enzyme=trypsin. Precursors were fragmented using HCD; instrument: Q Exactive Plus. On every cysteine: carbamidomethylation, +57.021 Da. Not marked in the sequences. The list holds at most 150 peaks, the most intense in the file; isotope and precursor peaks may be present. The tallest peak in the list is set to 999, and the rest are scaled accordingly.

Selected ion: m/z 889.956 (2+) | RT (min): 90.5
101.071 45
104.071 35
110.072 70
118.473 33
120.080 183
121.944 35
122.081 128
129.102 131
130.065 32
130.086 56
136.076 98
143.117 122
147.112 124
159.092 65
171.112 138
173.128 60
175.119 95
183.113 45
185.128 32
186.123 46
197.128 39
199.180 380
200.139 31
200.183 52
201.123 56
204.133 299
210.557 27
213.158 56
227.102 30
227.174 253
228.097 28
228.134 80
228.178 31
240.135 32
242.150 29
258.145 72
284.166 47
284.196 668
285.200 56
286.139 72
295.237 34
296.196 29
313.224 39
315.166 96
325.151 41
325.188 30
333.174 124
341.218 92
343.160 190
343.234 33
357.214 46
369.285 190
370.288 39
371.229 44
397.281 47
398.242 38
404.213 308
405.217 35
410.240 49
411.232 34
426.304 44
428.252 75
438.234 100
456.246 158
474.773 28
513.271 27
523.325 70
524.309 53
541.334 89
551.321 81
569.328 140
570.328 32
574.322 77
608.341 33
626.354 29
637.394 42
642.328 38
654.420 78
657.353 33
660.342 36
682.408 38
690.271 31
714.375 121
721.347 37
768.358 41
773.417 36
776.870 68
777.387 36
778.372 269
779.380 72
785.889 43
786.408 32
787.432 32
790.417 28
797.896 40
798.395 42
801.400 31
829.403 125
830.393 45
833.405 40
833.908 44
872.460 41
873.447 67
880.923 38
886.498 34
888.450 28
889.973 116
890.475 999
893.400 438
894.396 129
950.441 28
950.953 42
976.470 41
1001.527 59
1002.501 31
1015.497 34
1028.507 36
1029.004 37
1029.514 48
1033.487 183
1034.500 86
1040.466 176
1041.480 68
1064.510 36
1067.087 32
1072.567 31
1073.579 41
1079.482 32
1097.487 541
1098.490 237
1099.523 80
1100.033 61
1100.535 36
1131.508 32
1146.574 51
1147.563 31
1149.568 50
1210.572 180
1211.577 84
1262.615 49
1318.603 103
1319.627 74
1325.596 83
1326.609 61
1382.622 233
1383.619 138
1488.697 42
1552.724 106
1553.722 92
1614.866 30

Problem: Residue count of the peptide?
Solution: It contains 18 residues.

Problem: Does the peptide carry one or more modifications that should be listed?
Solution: Yes, this peptide has deamidation on N10 and oxidation on M12.

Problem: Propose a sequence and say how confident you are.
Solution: {"ILGLGDLGFN[Deamidated]GM[Oxidation]GIAEGK": "99%"}

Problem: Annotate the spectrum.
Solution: 120.080: immonium F | 129.102: y1-H2O | 130.086: y1-NH3 | 143.117: int LG-CO | 147.112: y1 | 171.112: int LG | 185.128: int IA | 186.123: y2-H2O | 199.180: a2 | 200.183: a2 iso1 | 204.133: y2 | 227.174: b2 | 228.134: int GLG | 228.178: b2 iso1 | 242.150: int GIA | 284.196: b3 | 285.200: b3 iso1 | 286.139: int LGD | 315.166: y3-H2O | 333.174: y3 | 341.218: int LGLG | 343.160: int GLGD | 369.285: a4 | 370.288: a4 iso1 | 397.281: b4 | 404.213: y4 | 405.217: y4 iso1 | 541.334: a6 | 551.321: b6-H2O | 569.328: b6 | 570.328: b6 iso1 | 574.322: y6 | 654.420: a7 | 657.353: y7-CH4SO | 682.408: b7 | 714.375: y8-CH4SO | 721.347: y7 | 768.358: y16-NH3++ | 776.870: y16++ | 778.372: y8 | 779.380: y8 iso1 | 829.403: y9-CH4SO | 833.405: y17++ | 833.908: y17++ iso1 | 886.498: b9 | 893.400: y9 | 976.470: y10-CH4SO | 1001.527: b10 | 1033.487: y11-CH4SO | 1034.500: y11-CH4SO iso1 | 1040.466: y10 | 1079.482: y11-H2O | 1097.487: y11 | 1098.490: y11 iso1 | 1146.574: y12-CH4SO | 1210.572: y12 | 1211.577: y12 iso1 | 1325.596: y13 | 1326.609: y13 iso1 | 1382.622: y14 | 1383.619: y14 iso1 | 1552.724: y16 | 1553.722: y16 iso1

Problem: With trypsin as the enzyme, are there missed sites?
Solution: None.

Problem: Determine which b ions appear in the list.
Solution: b2, b3, b4, b6, b7, b9 and b10.